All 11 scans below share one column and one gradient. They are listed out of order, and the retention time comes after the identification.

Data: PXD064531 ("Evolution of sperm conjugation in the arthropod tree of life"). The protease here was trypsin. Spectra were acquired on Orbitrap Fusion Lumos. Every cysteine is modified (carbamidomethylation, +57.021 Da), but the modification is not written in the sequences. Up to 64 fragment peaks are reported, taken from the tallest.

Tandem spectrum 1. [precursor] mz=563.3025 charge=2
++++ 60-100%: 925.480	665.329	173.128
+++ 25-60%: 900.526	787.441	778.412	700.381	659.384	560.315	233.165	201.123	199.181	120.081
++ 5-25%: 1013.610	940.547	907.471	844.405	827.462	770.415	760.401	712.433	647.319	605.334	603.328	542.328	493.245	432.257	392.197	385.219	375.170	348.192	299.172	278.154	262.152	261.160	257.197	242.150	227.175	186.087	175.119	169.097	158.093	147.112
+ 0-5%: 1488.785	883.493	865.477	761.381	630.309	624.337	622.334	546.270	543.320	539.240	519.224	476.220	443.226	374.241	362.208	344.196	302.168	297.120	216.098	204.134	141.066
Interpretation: SIFLTATNMK, near certain
Peak assignments: y1 at 147.112 | y2 at 278.154 | y3 at 392.197 | y4 at 493.245 | y6 at 665.329 | y7 at 778.412 | y8 at 925.480 | b2 at 201.123 | b3 at 348.192 | y3-17 at 375.170 | y4-17 at 476.220 | y5-18 at 546.270 | y6-18 at 647.319 | y7-18 at 760.401 | y7-17 at 761.381 | y8-18 at 907.471 | a2 at 173.128 | internal TN at 216.098 | internal IF-28 at 233.165 | internal IF at 261.160 | internal FLT-18 at 344.196 | internal FLT at 362.208 | internal IFL at 374.241 | F immonium at 120.081
Probably co-isolated: LLLQVQAVSR (2+, m/z 563.85): y1 at 175.119 | b2 at 227.175 | y2 at 262.152 | y4 at 432.257 | y5 at 560.315 | y6 at 659.384 | y7 at 787.441 | y8 at 900.526 | y9 at 1013.610
Elution time: 70.5 minutes

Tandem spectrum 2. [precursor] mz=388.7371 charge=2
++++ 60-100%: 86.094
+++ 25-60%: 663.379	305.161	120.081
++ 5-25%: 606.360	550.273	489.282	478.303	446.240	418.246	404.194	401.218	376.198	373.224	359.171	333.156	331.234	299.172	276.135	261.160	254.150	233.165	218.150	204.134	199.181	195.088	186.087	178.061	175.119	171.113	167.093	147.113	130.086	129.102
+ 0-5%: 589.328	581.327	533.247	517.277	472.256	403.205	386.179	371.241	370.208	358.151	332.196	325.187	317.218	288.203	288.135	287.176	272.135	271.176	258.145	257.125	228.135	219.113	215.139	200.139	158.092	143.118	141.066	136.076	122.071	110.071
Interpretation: IGGAFLAK, near certain
Peak assignments: y1 at 147.113 | y2 at 218.150 | y3 at 331.234 | y4 at 478.303 | y6 at 606.360 | y7 at 663.379 | y7^2 at 332.196 | b2 at 171.113 | b3 at 228.135 | b4 at 299.172 | b5 at 446.240 | y1-18 at 129.102 | y1-17 at 130.086 | a2 at 143.118 | a3 at 200.139 | a4 at 271.176 | a5 at 418.246 | internal GGA at 186.087 | internal AF at 219.113 | internal FL-28 at 233.165 | internal FL at 261.160 | internal GAF at 276.135 | internal GGAF at 333.156 | F immonium at 120.081
Elution time: 53.5 minutes

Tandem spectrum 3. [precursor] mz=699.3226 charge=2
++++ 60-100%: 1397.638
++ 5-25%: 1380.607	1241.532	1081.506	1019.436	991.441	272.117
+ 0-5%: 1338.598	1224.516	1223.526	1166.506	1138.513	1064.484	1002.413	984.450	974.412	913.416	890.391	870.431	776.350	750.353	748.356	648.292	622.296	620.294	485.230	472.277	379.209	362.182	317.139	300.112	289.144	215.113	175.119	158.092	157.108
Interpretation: RCPAYQNEFGR, near certain
Peak assignments: y1 at 175.119 | y3 at 379.209 | y5 at 622.296 | y6 at 750.353 | y7 at 913.416 | y8 at 984.450 | y9 at 1081.506 | y10 at 1241.532 | b2 at 317.139 | b4 at 485.230 | b5 at 648.292 | b6 at 776.350 | b7 at 890.391 | b8 at 1019.436 | b9 at 1166.506 | b10 at 1223.526 | y1-18 at 157.108 | y1-17 at 158.092 | y2-17 at 215.113 | y3-17 at 362.182 | y9-17 at 1064.484 | y10-17 at 1224.516 | b2-17 at 300.112 | b8-17 at 1002.413 | a2 at 289.144 | a5 at 620.294 | a6 at 748.356 | a8 at 991.441 | a9 at 1138.513 | p at 1397.638
Elution time: 40.0 minutes

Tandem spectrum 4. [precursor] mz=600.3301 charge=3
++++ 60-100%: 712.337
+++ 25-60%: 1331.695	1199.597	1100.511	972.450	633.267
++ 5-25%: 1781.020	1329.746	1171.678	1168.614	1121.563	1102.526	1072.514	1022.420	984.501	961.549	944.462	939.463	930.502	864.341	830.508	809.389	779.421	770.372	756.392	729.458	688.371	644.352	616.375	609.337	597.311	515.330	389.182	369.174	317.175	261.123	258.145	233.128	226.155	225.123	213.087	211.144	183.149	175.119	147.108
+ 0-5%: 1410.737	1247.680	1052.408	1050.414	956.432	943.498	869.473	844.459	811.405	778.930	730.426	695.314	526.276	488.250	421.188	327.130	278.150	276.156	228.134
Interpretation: [Acetyl]-SLPKPLHDLFGYIEK, near certain
Peak assignments: y2 at 276.156 | y6 at 756.392 | y7 at 869.473 | y8 at 984.501 | y9 at 1121.563 | y11 at 1331.695 | y13^2 at 778.930 | b8 at 930.502 | b11 at 1247.680 | b12 at 1410.737 | y2-18 at 258.145 | b2-18 at 225.123
Probably co-isolated: QGISLKPLMTLTQVLR (3+, m/z 600.03): y1 at 175.119 | y4 at 515.330 | y5 at 616.375 | y6 at 729.458 | y7 at 830.508 | y8 at 961.549 | y10 at 1171.678
Elution time: 104.1 minutes

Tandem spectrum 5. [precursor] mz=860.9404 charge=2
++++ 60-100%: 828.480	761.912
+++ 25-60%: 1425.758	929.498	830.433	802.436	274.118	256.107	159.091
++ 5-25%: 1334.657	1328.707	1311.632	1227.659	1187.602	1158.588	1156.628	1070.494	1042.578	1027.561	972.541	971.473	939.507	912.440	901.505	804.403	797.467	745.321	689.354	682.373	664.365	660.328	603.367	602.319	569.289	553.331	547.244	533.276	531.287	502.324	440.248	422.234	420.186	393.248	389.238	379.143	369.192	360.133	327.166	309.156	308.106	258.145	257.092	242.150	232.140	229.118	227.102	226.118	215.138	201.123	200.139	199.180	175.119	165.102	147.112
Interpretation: WSIFCAQPQTLLEK, near certain
Peak assignments: y1 at 147.112 | y3 at 389.238 | y4 at 502.324 | y5 at 603.367 | y7 at 828.480 | y9 at 1027.561 | y10 at 1187.602 | y11 at 1334.657 | b2 at 274.118 | y2-18 at 258.145 | y8-17 at 939.507 | b2-18 at 256.107 | b3-18 at 369.192 | internal PQT-18 at 309.156 | internal PQT at 327.166 | internal CAQ at 360.133 | internal FCA at 379.143 | internal PQTL at 440.248 | internal PQTLL at 553.331 | internal PQTLLE at 682.373 | W immonium at 159.091
Elution time: 98.8 minutes

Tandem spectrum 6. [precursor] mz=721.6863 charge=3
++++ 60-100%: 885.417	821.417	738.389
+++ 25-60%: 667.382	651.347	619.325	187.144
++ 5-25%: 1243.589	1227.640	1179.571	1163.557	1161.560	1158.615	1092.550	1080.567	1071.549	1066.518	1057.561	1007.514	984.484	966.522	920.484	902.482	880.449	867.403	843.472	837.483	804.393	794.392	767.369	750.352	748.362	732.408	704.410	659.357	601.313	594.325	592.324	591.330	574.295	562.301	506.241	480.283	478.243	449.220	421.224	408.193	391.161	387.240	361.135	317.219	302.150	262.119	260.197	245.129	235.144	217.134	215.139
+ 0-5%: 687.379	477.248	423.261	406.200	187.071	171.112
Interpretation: LGPFGFISTGDSVM[Oxidation]SGNYGLK, near certain
Peak assignments: y2 at 260.197 | y3 at 317.219 | y4 at 480.283 | y5 at 594.325 | y6 at 651.347 | y8 at 885.417 | y9 at 984.484 | b2 at 171.112 | b6 at 619.325 | b7 at 732.408 | b9 at 920.484 | b12 at 1179.571 | y8-64 at 821.417 | y8-18 at 867.403 | y10-64 at 1007.514 | b6-18 at 601.313 | b9-18 at 902.482 | b12-18 at 1161.560 | a6 at 591.330 | a7 at 704.410 | internal PF-28 at 217.134 | internal PF at 245.129 | internal GPF at 302.150 | internal STGD at 361.135 | internal PFGF at 449.220 | internal PFGFI at 562.301
Probably co-isolated: TIFNEVAPFYLK (2+, m/z 721.39): b2 at 215.139 | y3 at 423.261 | y5 at 667.382 | y7 at 837.483 | y10 at 1227.640
Elution time: 98.7 minutes

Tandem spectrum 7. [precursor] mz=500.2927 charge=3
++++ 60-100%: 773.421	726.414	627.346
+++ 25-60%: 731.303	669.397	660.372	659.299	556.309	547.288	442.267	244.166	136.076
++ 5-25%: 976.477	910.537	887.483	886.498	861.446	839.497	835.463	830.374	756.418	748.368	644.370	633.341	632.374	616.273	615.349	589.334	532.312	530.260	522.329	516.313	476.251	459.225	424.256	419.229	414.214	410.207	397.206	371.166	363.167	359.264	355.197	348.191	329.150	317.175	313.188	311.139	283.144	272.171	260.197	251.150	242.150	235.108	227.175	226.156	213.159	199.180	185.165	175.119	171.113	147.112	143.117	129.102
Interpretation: IQAYLALVANPTPK, near certain
Peak assignments: y1 at 147.112 | y2 at 244.166 | y4 at 442.267 | y5 at 556.309 | y6 at 627.346 | y7 at 726.414 | y8 at 839.497 | y9 at 910.537 | b2 at 242.150 | b3 at 313.188 | b4 at 476.251 | b5 at 589.334 | b6 at 660.372 | y1-18 at 129.102 | y2-18 at 226.156 | y4-18 at 424.256 | y7-17^2 at 355.197 | b4-17 at 459.225 | a6 at 632.374 | internal AYL at 348.191 | internal QAY at 363.167 | internal AYLA at 419.229 | Y immonium at 136.076
Elution time: 82.3 minutes

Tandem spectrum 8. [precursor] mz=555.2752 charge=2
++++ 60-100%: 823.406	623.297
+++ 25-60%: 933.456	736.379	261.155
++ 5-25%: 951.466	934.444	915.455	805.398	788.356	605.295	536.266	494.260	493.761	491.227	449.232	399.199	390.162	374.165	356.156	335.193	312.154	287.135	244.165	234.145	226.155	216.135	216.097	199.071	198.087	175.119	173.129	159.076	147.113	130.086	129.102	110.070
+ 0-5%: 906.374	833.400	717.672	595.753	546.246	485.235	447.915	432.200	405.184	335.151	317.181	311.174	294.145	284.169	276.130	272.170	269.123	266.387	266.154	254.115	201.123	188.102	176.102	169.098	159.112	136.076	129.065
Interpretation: SAQSISSNTSK, near certain
Peak assignments: y1 at 147.113 | y2 at 234.145 | y3 at 335.193 | y4 at 449.232 | y5 at 536.266 | y6 at 623.297 | y6^2 at 312.154 | y7 at 736.379 | y8 at 823.406 | y9 at 951.466 | b2 at 159.076 | b3 at 287.135 | b4 at 374.165 | y1-18 at 129.102 | y1-17 at 130.086 | y2-18 at 216.135 | y3-18 at 317.181 | y6-18 at 605.295 | y8-18 at 805.398 | y9-18 at 933.456 | y9-17 at 934.444 | b3-18 at 269.123 | b4-18 at 356.156 | internal SI-28 at 173.129 | internal QS-28 at 188.102 | internal QS-18 at 198.087 | internal SI at 201.123 | internal QS at 216.097 | internal SSNT at 390.162
Elution time: 22.2 minutes

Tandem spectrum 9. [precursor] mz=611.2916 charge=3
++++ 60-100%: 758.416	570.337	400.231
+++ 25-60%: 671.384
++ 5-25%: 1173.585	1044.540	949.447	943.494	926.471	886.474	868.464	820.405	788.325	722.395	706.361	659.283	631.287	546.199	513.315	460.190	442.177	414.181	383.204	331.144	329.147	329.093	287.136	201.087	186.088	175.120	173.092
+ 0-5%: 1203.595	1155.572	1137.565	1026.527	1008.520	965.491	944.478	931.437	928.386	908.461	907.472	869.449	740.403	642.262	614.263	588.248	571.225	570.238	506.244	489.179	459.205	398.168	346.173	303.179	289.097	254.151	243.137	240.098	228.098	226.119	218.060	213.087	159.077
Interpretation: AEQCGIETGQSTGIPQR, near certain
Peak assignments: y1 at 175.120 | y2 at 303.179 | y3 at 400.231 | y4 at 513.315 | y5 at 570.337 | y6 at 671.384 | y7 at 758.416 | y8 at 886.474 | y9 at 943.494 | y10 at 1044.540 | y11 at 1173.585 | b2 at 201.087 | b3 at 329.147 | b4 at 489.179 | b5 at 546.199 | b6 at 659.283 | b7 at 788.325 | y3-17 at 383.204 | y7-18 at 740.403 | y8-18 at 868.464 | y8-17 at 869.449 | y9-17 at 926.471 | y10-18 at 1026.527 | y11-18 at 1155.572 | b6-17 at 642.262 | b9-18 at 928.386 | a2 at 173.092 | a6 at 631.287 | internal TG at 159.077 | internal GQ at 186.088 | internal CG at 218.060 | internal PQ at 226.119 | internal IE at 243.137 | internal TGQ at 287.136 | internal QC at 289.097 | internal CGI at 331.144 | internal QCGI at 459.205 | internal CGIE at 460.190
Elution time: 50.1 minutes

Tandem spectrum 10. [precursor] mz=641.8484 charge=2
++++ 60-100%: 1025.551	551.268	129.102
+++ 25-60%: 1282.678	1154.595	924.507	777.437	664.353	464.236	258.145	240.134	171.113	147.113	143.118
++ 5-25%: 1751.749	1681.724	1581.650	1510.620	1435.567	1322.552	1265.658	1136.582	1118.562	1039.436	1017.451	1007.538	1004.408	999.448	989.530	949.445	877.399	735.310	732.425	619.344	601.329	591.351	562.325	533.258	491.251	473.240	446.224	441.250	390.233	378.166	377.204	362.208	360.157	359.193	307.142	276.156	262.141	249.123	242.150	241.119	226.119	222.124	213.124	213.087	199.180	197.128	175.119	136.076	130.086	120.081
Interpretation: KETFLISSTEK, near certain
Peak assignments: y1 at 147.113 | y2 at 276.156 | y3 at 377.204 | y4 at 464.236 | y5 at 551.268 | y6 at 664.353 | y7 at 777.437 | y8 at 924.507 | y9 at 1025.551 | y10 at 1154.595 | b2 at 258.145 | b3 at 359.193 | b5 at 619.344 | b6 at 732.425 | b9 at 1007.538 | b10 at 1136.582 | y1-18 at 129.102 | y1-17 at 130.086 | y4-18 at 446.224 | y5-18 at 533.258 | b2-18 at 240.134 | b2-17 at 241.119 | b5-18 at 601.329 | b9-18 at 989.530 | a5 at 591.351 | internal TF at 249.123 | internal ETF-18 at 360.157 | internal TFL at 362.208 | internal ETF at 378.166 | internal ETFL at 491.251 | F immonium at 120.081
Elution time: 47.9 minutes

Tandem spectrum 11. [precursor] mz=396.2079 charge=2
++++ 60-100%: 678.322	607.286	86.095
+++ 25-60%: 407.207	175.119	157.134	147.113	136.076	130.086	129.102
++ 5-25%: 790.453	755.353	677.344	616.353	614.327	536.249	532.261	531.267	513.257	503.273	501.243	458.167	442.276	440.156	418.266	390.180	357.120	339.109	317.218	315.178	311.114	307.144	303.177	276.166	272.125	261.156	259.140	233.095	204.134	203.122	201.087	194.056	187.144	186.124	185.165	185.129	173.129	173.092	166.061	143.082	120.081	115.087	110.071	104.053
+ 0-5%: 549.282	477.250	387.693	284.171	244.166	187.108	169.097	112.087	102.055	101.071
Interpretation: LAAEMTR, near certain
Peak assignments: y1 at 175.119 | y2 at 276.166 | y3 at 407.207 | y4 at 536.249 | y5 at 607.286 | y6 at 678.322 | b2 at 185.129 | y2-17 at 259.140 | y3-17 at 390.180 | a2 at 157.134 | p-17^2 at 387.693 | internal AA-28 at 115.087 | internal AA at 143.082 | internal AE-28 at 173.092 | internal AE at 201.087 | internal MT at 233.095 | internal AAE at 272.125 | L/I immonium at 86.095 | E immonium at 102.055 | M immonium at 104.053 | R-17 immonium at 112.087
Elution time: 33.8 minutes